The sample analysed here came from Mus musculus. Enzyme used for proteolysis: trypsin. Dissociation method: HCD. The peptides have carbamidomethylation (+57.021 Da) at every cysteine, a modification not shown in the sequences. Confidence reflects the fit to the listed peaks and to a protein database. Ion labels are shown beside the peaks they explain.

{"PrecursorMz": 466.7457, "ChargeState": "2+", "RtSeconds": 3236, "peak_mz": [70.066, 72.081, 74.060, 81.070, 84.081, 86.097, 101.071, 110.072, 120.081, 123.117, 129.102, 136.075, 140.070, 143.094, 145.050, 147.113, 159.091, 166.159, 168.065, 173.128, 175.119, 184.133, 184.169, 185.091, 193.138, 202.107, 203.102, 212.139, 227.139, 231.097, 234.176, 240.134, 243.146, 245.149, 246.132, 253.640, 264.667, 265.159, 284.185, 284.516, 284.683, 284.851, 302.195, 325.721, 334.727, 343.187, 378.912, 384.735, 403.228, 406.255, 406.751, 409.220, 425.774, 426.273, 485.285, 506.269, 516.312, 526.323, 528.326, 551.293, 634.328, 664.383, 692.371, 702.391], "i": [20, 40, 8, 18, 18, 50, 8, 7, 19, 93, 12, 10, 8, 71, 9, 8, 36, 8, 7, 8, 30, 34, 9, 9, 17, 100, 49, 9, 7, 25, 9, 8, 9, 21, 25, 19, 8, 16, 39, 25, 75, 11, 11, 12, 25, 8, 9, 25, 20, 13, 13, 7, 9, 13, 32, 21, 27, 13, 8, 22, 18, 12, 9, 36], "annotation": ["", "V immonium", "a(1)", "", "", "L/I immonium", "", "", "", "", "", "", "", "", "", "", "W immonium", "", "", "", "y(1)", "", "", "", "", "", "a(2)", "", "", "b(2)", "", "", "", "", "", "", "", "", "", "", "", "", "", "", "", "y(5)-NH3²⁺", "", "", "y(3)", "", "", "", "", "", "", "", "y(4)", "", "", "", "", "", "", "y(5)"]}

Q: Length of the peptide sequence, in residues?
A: 7 residues.

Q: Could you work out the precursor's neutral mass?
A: The expression (m/z − 1.00728) × 2 evaluates to 931.477 Da.

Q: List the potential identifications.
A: TEWLVER (prob. 98%)

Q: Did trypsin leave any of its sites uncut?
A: Missed cleavages: none.

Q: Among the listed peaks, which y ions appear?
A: y1, y3, y4 and y5.

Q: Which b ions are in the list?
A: b2.